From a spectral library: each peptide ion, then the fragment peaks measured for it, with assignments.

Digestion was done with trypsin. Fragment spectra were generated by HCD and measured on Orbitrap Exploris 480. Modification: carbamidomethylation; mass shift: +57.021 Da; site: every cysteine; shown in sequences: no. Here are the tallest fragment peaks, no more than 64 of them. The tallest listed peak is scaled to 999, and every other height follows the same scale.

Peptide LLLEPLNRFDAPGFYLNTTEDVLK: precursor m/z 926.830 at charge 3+
110.071,217 / 120.081,523 imm. F / 129.102,332 y1-H2O / 130.086,128 y1-NH3 / 136.076,526 imm. Y
147.113,322 y1 / 155.082,128 int. PG / 159.092,91 / 169.097,124 int. AP / 173.129,149
175.119,182 / 183.149,102 / 197.129,89 / 199.181,994 a2 / 201.124,153
215.139,199 int. LE-CO / 227.103,130 int. EP / 227.176,999 b2 / 228.135,109 int. LN / 242.150,347
243.134,273 int. LE / 249.160,148 int. YL-CO / 260.197,206 y2 / 277.155,94 int. YL / 302.151,101 int. PGF
340.260,212 b3 / 356.218,121 int. LLE / 359.266,108 y3 / 373.209,510 / 389.219,428
469.303,112 b4 / 474.298,124 y4 / 502.303,156 / 602.287,168 / 654.383,400
661.369,118 / 704.387,125 y6 / 743.384,249 int. PLNRFD / 748.886,89 y13++ / 779.368,171
779.953,118 / 805.433,163 y7 / 814.424,211 / 878.437,234 / 919.475,394 y8
932.476,90 / 968.495,97 / 985.515,137 / 1009.047,87 / 1032.559,291 y9
1045.561,96 / 1052.603,117 / 1056.549,119 / 1078.514,119 / 1115.567,120
1147.086,114 y20-NH3++ / 1155.594,666 y20++ / 1195.624,196 y10 / 1211.684,200 b10 / 1220.116,146 y21++
1276.657,237 y22++ / 1278.634,101 / 1282.719,218 b11 / 1496.767,102 y13
Posterior probability: 99%

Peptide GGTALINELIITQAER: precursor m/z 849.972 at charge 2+
110.071,97 / 120.081,220 / 129.102,176 / 133.061,56 / 136.076,193
147.113,76 / 157.134,62 int. AL-CO / 159.092,59 / 171.113,63 / 175.119,218 y1
185.128,87 int. AL / 198.087,127 b3-H2O / 199.181,222 int. LI-CO / 200.140,67 int. IN-CO / 201.123,81
215.139,64 int. IT / 216.098,125 b3 / 227.176,140 int. LI / 228.135,91 int. IN / 229.119,56
241.130,74 / 244.093,181 int. NE / 269.125,278 b4-H2O / 287.135,253 b4 / 315.130,93
337.187,60 / 342.202,71 / 354.214,74 / 355.197,117 / 357.177,122 int. INE
372.224,190 a5 / 375.199,62 y3 / 382.209,214 b5-H2O / 400.219,279 b5 / 470.261,100 int. LINE
495.293,81 b6-H2O / 503.257,82 y4 / 513.304,77 b6 / 541.300,56 / 557.377,109
604.305,296 y5 / 717.389,418 y6 / 749.358,78 / 784.505,108 / 785.507,127
830.473,415 y7 / 851.820,75 / 852.155,66 / 943.557,407 y8 / 956.552,198
957.555,353 / 1027.592,207 / 1028.593,367 / 1072.601,267 y9 / 1139.630,93
1155.650,114 / 1156.652,309 / 1169.620,85 y10-NH3 / 1186.643,999 y10 / 1226.687,78
1227.689,205 / 1299.727,556 y11 / 1412.811,135 y12 / 1470.773,64
Posterior probability: 99%

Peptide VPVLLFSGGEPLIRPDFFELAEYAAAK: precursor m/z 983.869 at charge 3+
120.081,162 imm. F / 129.102,187 y1-H2O / 130.086,81 y1-NH3 / 136.076,247 imm. Y / 147.113,194 y1
169.134,582 a2 / 183.149,52 int. PL-CO / 185.165,47 int. VL-CO / 197.129,999 b2 / 199.181,65 int. LL-CO
200.139,52 y2-H2O / 211.145,52 int. PL / 213.160,70 int. VL / 218.150,255 y2 / 227.103,85 int. EP
227.175,82 int. LL / 235.108,58 int. FS / 278.187,56 b3-H2O / 289.188,247 y3 / 296.197,492 b3
310.213,799 int. PVL / 326.243,45 int. VLL / 331.125,47 int. SGGE / 360.224,178 y4 / 364.150,50 int. AEY
381.286,264 a4 / 395.302,134 / 409.281,508 b4 / 423.296,415 int. PVLL / 494.371,162 a5
522.365,284 b5 / 523.288,205 y5 / 542.370,54 / 570.366,129 int. PVLLF / 625.358,58
652.332,76 y6 / 669.433,86 b6 / 723.360,105 y7 / 815.922,42 / 836.451,63 y8
853.430,41 / 879.940,51 / 880.441,81 / 951.175,43 / 953.472,54
953.972,75 / 976.021,240 y17++ / 1022.527,42 / 1057.571,70 b19++ / 1069.054,94 y19++
1097.563,277 y20++ / 1115.585,54 / 1141.078,572 y21++ / 1169.595,56 / 1178.705,75
1179.700,95 / 1214.614,776 y22++ / 1259.629,93 y11 / 1271.155,489 y23++ / 1327.699,292 y24++
1377.233,133 y25++ / 1428.757,48 / 1429.749,50 / 1471.715,59 y13
Posterior probability: 90%

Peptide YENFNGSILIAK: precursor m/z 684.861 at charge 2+
110.071,251 / 120.081,400 imm. F / 128.082,55 / 129.066,145 / 129.102,310 y1-H2O
130.086,79 y1-NH3 / 136.076,962 imm. Y / 143.118,217 / 146.092,126 / 147.113,151 y1
157.133,134 / 159.091,56 / 171.113,57 / 175.119,203 / 181.061,109
185.129,120 / 187.144,78 / 201.123,80 y2-NH3 / 210.087,68 / 215.139,59
218.150,158 y2 / 219.149,123 / 232.141,131 / 234.124,80 / 238.083,82
243.092,98 / 247.144,66 / 258.145,67 int. GSI / 265.119,326 a2 / 271.087,69
272.070,110 / 289.097,100 / 293.114,207 b2 / 328.107,70 / 329.091,204
331.234,87 y3 / 345.225,83 / 346.118,88 / 407.156,88 b3 / 413.196,57
414.177,109 / 444.318,94 y4 / 492.293,109 / 646.326,125 / 674.847,450
675.347,517 / 701.456,115 y7 / 747.375,160 / 763.447,63 / 764.450,101
815.498,148 y8 / 820.467,230 / 821.470,377 / 890.491,63 / 906.937,78
907.502,501 / 908.502,999 / 933.455,56 / 962.567,70 y9 / 1021.596,85
1076.611,118 y10 / 1077.608,218 / 1078.608,496 / 1121.531,66
Posterior probability: 99%

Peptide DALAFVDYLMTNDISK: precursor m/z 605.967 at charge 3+
120.081,447 imm. F / 129.102,99 y1-H2O / 130.086,47 y1-NH3 / 136.076,873 imm. Y / 141.066,82
147.113,102 y1 / 157.134,72 int. AL-CO / 159.076,567 a2 / 169.133,51 / 185.129,127 int. AL
187.071,564 b2 / 191.118,245 int. AF-CO / 205.101,62 int. MT-CO / 215.103,48 int. VD / 216.098,54 int. TN
216.135,50 y2-H2O / 217.137,65 / 219.113,291 int. AF / 219.150,189 int. FV-CO / 230.077,47 int. ND
233.096,94 int. MT / 234.145,345 y2 / 247.145,107 int. FV / 249.160,74 / 251.104,85 int. DY-CO
255.135,54 / 272.161,72 a3 / 279.098,129 int. DY / 284.161,64 / 300.156,495 b3
318.182,48 int. AFV / 331.125,347 int. TND / 332.197,58 int. LAF / 343.162,59 int. NDI / 347.229,182 y3
362.171,213 int. FVD / 371.192,409 b4 / 378.166,56 int. VDY / 392.181,102 int. DYL / 405.177,51
433.208,161 int. AFVD / 444.209,71 int. TNDI / 462.165,349 int. MTND / 462.255,136 y4 / 463.218,54
473.241,55 / 490.265,54 a5 / 518.260,189 b5 / 546.293,72 / 547.253,53
557.239,53 / 575.249,94 / 576.299,293 y5 / 617.329,81 b6 / 659.338,58 y6-H2O
677.346,942 y6 / 732.358,101 b7 / 790.374,135 y7-H2O / 808.386,999 y7 / 895.418,46 b8
903.458,47 y8-H2O / 921.470,256 y8 / 1084.532,127 y9 / 1199.559,173 y10
Posterior probability: 99%